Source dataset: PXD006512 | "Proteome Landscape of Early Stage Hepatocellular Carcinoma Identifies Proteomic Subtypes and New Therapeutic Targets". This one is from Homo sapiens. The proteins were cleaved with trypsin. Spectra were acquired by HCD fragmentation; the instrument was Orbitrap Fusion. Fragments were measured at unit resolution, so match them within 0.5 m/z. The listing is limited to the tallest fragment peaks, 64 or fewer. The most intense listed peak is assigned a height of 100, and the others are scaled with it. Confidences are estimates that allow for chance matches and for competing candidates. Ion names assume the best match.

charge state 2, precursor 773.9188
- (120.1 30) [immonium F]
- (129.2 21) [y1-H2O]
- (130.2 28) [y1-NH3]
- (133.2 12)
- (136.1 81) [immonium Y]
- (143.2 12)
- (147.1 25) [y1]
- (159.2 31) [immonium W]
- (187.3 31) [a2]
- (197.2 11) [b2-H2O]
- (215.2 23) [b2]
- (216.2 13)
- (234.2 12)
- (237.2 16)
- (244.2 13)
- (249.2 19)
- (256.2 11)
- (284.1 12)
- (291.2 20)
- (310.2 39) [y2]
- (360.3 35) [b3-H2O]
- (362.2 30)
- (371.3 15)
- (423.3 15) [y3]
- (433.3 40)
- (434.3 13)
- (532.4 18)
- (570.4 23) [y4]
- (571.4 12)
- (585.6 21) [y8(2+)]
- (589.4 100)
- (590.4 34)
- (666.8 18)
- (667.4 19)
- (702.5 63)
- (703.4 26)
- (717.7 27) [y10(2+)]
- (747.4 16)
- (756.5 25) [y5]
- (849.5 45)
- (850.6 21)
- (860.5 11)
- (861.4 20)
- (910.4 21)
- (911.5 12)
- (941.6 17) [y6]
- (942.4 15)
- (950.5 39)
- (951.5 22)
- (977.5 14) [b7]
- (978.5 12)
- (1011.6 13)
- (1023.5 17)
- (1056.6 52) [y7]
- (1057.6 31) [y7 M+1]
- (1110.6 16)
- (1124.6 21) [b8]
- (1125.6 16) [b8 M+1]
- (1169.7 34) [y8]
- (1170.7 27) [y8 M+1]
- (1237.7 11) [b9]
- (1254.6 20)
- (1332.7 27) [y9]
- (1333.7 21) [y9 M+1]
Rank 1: LTYIDK(cam)WFLYK, 0.90
Molecular formula: C78H111N15O18 | Theoretical neutral mass: 1545.8232 Da | Bonds covered: 10 of 10 | Source protein: Carbamoyl-phosphate synthase [ammonia], mitochondrial (CPS1, P31327) | Taxon: Homo sapiens | Residues whose order the peaks leave open: none